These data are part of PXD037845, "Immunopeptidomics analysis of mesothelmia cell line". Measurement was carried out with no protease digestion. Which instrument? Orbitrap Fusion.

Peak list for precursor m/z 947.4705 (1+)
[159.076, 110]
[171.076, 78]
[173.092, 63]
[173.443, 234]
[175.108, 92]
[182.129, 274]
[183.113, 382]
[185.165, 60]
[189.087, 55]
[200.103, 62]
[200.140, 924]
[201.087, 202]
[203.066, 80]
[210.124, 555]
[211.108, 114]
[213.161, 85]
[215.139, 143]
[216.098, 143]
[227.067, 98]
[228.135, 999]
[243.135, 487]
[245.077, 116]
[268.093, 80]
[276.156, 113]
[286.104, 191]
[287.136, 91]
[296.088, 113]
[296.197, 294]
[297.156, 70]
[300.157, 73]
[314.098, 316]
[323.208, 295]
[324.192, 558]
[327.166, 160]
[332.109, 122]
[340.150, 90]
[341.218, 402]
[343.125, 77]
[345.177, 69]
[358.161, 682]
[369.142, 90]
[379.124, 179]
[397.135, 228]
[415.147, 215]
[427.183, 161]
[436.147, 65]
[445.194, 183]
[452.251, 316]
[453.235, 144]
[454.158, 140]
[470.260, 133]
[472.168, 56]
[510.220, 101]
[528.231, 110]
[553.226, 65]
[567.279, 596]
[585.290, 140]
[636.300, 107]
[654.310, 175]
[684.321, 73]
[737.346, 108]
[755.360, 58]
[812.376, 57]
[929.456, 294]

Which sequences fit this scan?
QVIEDSTGV, 99%

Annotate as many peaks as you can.
175.108 [y2]; 200.140 [a2]; 228.135 [b2]; 276.156 [y3]; 314.098 [EDS-H2O internal]; 332.109 [EDS internal]; 340.150 [IED-H2O internal]; 341.218 [b3]; 345.177 [y4-H2O]; 358.161 [IED internal]; 445.194 [IEDS internal]; 452.251 [b4-H2O]; 453.235 [b4-NH3]; 470.260 [b4]; 567.279 [b5-H2O]; 585.290 [b5]; 654.310 [b6-H2O]; 755.360 [b7-H2O]; 812.376 [b8-H2O]; 929.456 [parent-H2O]

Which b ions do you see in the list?
b2, b3, b4 and b5.

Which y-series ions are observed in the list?
y2 and y3.

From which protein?
Fibronectin type III domain-containing protein 3B (FNDC3B, Q53EP0), residues 88 to 96.

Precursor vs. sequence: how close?
The m/z should be 947.4680 in theory, so the error is +2.6 ppm.